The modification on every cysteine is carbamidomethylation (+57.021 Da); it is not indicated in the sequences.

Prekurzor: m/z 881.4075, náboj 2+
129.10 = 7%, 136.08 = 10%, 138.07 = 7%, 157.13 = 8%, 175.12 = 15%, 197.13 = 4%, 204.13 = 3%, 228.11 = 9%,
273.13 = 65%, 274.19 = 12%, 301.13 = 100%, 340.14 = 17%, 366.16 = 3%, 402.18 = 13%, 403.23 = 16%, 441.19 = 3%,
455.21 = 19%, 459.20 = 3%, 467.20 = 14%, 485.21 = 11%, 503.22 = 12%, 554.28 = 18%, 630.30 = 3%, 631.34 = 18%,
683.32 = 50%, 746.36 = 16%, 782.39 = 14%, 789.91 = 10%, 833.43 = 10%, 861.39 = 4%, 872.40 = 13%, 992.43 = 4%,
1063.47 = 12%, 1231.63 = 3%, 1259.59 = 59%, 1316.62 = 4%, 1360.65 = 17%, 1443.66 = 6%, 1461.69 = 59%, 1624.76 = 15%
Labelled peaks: 175.12 = y1 +R; 274.19 = y2 +V; 403.23 = y3 +E; 631.34 = y5 +LD; 746.36 = y6 +D; 861.39 = y7 +D; 992.43 = y8 +M; 1063.47 = y9 +A; 1259.59 = y11 +PV; 630.30 = y11++; 1360.65 = y12 +T; 1461.69 = y13 +T; 1624.76 = y14 +Y; 301.13 = b2 +HY; 402.18 = b3 +T; 503.22 = b4 +T; 485.21 = b4-H2O; 273.13 = a2; 872.40 = prec-H2O++; 197.13 = internal PV; 136.08 = imm(Y)
Peptide: HYTTPVAMDDLDEVR 0.99
Formula: C75H116N20O27S | Theoretical neutral mass: 1760.8039 Da | Matched intensity: 70% | Observed mass: 1760.800 Da | Order taken from the database: P5-V6, L11-D12

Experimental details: Taxonomy: Myxococcus xanthus DK 1622. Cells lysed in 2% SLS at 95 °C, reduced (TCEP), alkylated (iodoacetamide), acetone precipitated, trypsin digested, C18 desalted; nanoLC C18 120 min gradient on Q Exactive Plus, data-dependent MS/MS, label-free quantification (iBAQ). The sample: strain: DK1622 derivative. The protein sample was treated with trypsin for digestion.